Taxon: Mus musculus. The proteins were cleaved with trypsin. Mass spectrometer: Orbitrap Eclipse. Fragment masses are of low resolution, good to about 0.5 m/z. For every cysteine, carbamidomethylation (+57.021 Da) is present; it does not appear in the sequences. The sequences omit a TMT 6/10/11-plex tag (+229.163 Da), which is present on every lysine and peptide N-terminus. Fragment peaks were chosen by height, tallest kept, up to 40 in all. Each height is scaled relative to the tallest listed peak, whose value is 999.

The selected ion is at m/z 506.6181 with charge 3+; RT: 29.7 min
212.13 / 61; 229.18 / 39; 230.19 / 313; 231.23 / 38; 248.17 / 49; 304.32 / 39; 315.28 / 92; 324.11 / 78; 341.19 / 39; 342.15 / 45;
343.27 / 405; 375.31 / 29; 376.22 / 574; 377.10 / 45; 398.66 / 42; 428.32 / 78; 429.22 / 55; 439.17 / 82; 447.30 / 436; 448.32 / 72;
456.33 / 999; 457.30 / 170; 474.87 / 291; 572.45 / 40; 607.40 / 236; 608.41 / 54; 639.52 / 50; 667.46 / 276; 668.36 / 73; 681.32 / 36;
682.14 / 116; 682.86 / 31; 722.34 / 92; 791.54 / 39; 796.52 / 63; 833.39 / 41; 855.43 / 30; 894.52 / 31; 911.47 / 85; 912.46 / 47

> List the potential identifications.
{"LLPNEDCAK": "near certain"}

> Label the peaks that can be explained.
* 304.32 = y3++
* 315.28 = a1
* 343.27 = b1
* 376.22 = y1
* 377.10 = y1 iso1
* 398.66 = b5++
* 428.32 = a2
* 447.30 = y2
* 448.32 = y2 iso1
* 456.33 = b2 or b6++
* 607.40 = y3
* 608.41 = y3 iso1
* 667.46 = b4
* 668.36 = b4 iso1
* 722.34 = y4
* 796.52 = b5
* 833.39 = y5-H2O
* 894.52 = b6-NH3
* 911.47 = b6
* 912.46 = b6 iso1